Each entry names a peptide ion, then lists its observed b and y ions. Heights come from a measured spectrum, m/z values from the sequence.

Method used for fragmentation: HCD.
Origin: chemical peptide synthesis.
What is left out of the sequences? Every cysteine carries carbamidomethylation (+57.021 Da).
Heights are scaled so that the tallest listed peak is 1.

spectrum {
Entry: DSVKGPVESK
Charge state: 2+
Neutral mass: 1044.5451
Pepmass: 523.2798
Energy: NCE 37
No. | m/e | Relative | Annotation
:-: | :-: | :-: | :-:
1 | 147.113 | 0.272 | y1
2 | 203.066 | 0.220 | b2
3 | 234.145 | 0.740 | y2
4 | 363.187 | 0.183 | y3
5 | 487.251 | 0.123 | b5
6 | 559.309 | 0.224 | y5
7 | 616.330 | 1.000 | y6
8 | 683.372 | 0.095 | b7
9 | 744.425 | 0.507 | y7
}

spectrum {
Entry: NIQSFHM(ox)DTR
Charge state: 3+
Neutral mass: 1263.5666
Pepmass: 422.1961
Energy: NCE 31
No. | m/e | Relative | Annotation
:-: | :-: | :-: | :-:
1 | 175.119 | 0.141 | y1
2 | 228.134 | 0.066 | b2
3 | 276.167 | 1.000 | y2
4 | 338.148 | 0.178 | y5++
5 | 391.194 | 0.057 | y3
6 | 411.682 | 0.054 | y6++
7 | 455.198 | 0.207 | y7++
8 | 538.229 | 0.125 | y4
9 | 675.288 | 0.096 | y5
10 | 822.356 | 0.042 | y6
11 | 909.388 | 0.041 | y7
}

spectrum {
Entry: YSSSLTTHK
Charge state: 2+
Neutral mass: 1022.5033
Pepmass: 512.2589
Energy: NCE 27
No. | m/e | Relative | Annotation
:-: | :-: | :-: | :-:
1 | 147.113 | 0.119 | y1
2 | 251.103 | 0.397 | b2
3 | 284.172 | 0.076 | y2
4 | 385.219 | 0.073 | y3
5 | 387.211 | 0.200 | y7++
6 | 430.727 | 0.222 | y8++
7 | 439.206 | 0.012 | b8++
8 | 486.267 | 0.219 | y4
9 | 599.351 | 0.133 | y5
10 | 686.383 | 0.247 | y6
11 | 773.415 | 1.000 | y7
12 | 860.447 | 0.600 | y8
13 | 877.405 | 0.021 | b8
}

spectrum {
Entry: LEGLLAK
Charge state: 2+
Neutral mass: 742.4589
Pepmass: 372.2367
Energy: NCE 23
No. | m/e | Relative | Annotation
:-: | :-: | :-: | :-:
1 | 147.113 | 0.075 | y1
2 | 218.150 | 0.067 | y2
3 | 243.134 | 0.399 | b2
4 | 300.155 | 0.035 | b3
5 | 331.234 | 0.053 | y3
6 | 413.239 | 0.015 | b4
7 | 444.318 | 0.016 | y4
8 | 501.340 | 1.000 | y5
9 | 630.382 | 0.574 | y6
}

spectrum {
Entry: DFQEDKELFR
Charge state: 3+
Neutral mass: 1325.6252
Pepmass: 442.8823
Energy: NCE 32
No. | m/e | Relative | Annotation
:-: | :-: | :-: | :-:
1 | 175.119 | 1.000 | y1
2 | 322.187 | 0.316 | y2
3 | 404.222 | 0.095 | y6++
4 | 435.271 | 0.294 | y3
5 | 564.314 | 0.434 | y4
6 | 692.409 | 0.095 | y5
7 | 807.436 | 0.142 | y6
}

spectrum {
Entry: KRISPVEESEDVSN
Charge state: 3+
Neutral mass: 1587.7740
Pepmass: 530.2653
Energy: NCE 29
No. | m/e | Relative | Annotation
:-: | :-: | :-: | :-:
1 | 133.061 | 0.760 | y1
2 | 220.093 | 0.459 | y2
3 | 319.161 | 0.013 | y3
4 | 341.224 | 0.015 | b6++
5 | 405.745 | 0.028 | b7++
6 | 470.267 | 0.061 | b8++
7 | 485.319 | 0.032 | b4
8 | 513.783 | 0.066 | b9++
9 | 578.304 | 0.087 | b10++
10 | 635.817 | 1.000 | b11++
11 | 681.441 | 0.048 | b6
12 | 685.352 | 0.348 | b12++
13 | 728.868 | 0.262 | b13++
14 | 730.847 | 0.023 | y13++
15 | 810.483 | 0.059 | b7
16 | 939.526 | 0.044 | b8
17 | 1026.558 | 0.023 | b9
18 | 1270.627 | 0.040 | b11
}

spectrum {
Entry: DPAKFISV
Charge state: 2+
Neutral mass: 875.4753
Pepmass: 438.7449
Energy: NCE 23
No. | m/e | Relative | Annotation
:-: | :-: | :-: | :-:
1 | 118.086 | 0.521 | y1
2 | 205.118 | 1.000 | y2
3 | 213.087 | 0.217 | b2
4 | 284.124 | 0.140 | b3
5 | 318.202 | 0.028 | y3
6 | 336.689 | 0.021 | b6++
7 | 380.205 | 0.192 | b7++
8 | 381.231 | 0.691 | y7++
9 | 412.219 | 0.135 | b4
10 | 465.271 | 0.034 | y4
11 | 559.287 | 0.233 | b5
12 | 593.366 | 0.217 | y5
13 | 664.403 | 0.540 | y6
14 | 672.372 | 0.748 | b6
15 | 759.404 | 0.616 | b7
16 | 761.456 | 0.034 | y7
}

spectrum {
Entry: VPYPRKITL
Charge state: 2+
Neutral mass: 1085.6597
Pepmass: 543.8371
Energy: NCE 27
No. | m/e | Relative | Annotation
:-: | :-: | :-: | :-:
1 | 132.102 | 0.021 | y1
2 | 197.128 | 0.092 | b2
3 | 233.150 | 0.065 | y2
4 | 346.234 | 0.006 | y3
5 | 360.192 | 0.052 | b3
6 | 364.245 | 0.019 | y6++
7 | 427.766 | 0.046 | b7++
8 | 445.777 | 0.103 | y7++
9 | 478.290 | 0.100 | b8++
10 | 494.303 | 1.000 | y8++
11 | 630.430 | 0.007 | y5
12 | 727.482 | 0.278 | y6
13 | 741.441 | 0.014 | b6
14 | 854.525 | 0.056 | b7
15 | 890.546 | 0.193 | y7
16 | 955.572 | 0.008 | b8
17 | 987.599 | 0.109 | y8
}

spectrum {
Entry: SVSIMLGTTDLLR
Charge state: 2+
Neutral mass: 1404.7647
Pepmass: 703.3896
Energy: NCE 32
No. | m/e | Relative | Annotation
:-: | :-: | :-: | :-:
1 | 175.119 | 0.103 | y1
2 | 187.108 | 0.230 | b2
3 | 274.140 | 0.224 | b3
4 | 288.203 | 0.033 | y2
5 | 387.224 | 0.094 | b4
6 | 388.219 | 0.009 | y7++
7 | 401.287 | 0.125 | y3
8 | 510.281 | 0.014 | y9++
9 | 516.314 | 0.050 | y4
10 | 518.264 | 0.035 | b5
11 | 617.362 | 0.087 | y5
12 | 718.409 | 0.151 | y6
13 | 775.431 | 1.000 | y7
14 | 888.515 | 0.630 | y8
15 | 1019.555 | 0.619 | y9
16 | 1132.639 | 0.081 | y10
17 | 1219.672 | 0.239 | y11
}

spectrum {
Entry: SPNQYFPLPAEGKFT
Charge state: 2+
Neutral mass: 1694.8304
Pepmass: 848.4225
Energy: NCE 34
No. | m/e | Relative | Annotation
:-: | :-: | :-: | :-:
1 | 120.066 | 0.010 | y1
2 | 185.092 | 0.277 | b2
3 | 267.134 | 0.142 | y2
4 | 299.135 | 0.164 | b3
5 | 395.229 | 0.123 | y3
6 | 427.194 | 0.581 | b4
7 | 452.250 | 0.223 | y4
8 | 581.293 | 0.106 | y5
9 | 590.257 | 0.304 | b5
10 | 652.330 | 0.044 | y6
11 | 737.325 | 0.218 | b6
12 | 749.383 | 1.000 | y7
13 | 834.378 | 0.034 | b7
14 | 862.467 | 0.073 | y8
15 | 947.462 | 0.112 | b8
16 | 959.520 | 0.435 | y9
17 | 1106.588 | 0.233 | y10
18 | 1115.552 | 0.019 | b10
19 | 1269.651 | 0.080 | y11
20 | 1511.753 | 0.026 | y13
}

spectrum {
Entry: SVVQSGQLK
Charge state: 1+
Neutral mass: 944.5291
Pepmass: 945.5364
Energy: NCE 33
No. | m/e | Relative | Annotation
:-: | :-: | :-: | :-:
1 | 147.113 | 0.085 | y1
2 | 187.108 | 0.384 | b2
3 | 260.197 | 0.211 | y2
4 | 286.176 | 0.292 | b3
5 | 388.255 | 0.150 | y3
6 | 414.235 | 0.245 | b4
7 | 445.277 | 0.615 | y4
8 | 501.267 | 0.214 | b5
9 | 532.309 | 1.000 | y5
10 | 558.288 | 0.129 | b6
11 | 660.367 | 0.481 | y6
12 | 686.347 | 0.225 | b7
13 | 759.436 | 0.541 | y7
14 | 799.431 | 0.167 | b8
15 | 858.504 | 0.034 | y8
}

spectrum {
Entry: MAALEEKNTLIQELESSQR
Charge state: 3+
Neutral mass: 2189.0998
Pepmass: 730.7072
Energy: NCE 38
No. | m/e | Relative | Annotation
:-: | :-: | :-: | :-:
1 | 175.119 | 0.294 | y1
2 | 203.085 | 0.671 | b2
3 | 274.122 | 0.664 | b3
4 | 303.178 | 0.069 | y2
5 | 387.197 | 0.073 | b7++
6 | 387.206 | 0.073 | b4
7 | 390.210 | 0.174 | y3
8 | 444.218 | 0.016 | b8++
9 | 477.242 | 0.829 | y4
10 | 494.742 | 0.061 | b9++
11 | 516.249 | 0.089 | b5
12 | 551.284 | 0.019 | b10++
13 | 606.284 | 0.794 | y5
14 | 645.291 | 0.072 | b6
15 | 719.368 | 0.850 | y6
16 | 773.386 | 0.078 | b7
17 | 848.411 | 0.868 | y7
18 | 857.440 | 0.041 | b15++
19 | 887.429 | 0.097 | b8
20 | 944.472 | 0.022 | b17++
21 | 976.469 | 1.000 | y8
22 | 988.477 | 0.269 | b9
23 | 1089.553 | 0.439 | y9
24 | 1101.561 | 0.152 | b10
25 | 1202.638 | 0.098 | y10
26 | 1214.645 | 0.021 | b11
27 | 1303.685 | 0.104 | y11
28 | 1417.728 | 0.092 | y12
}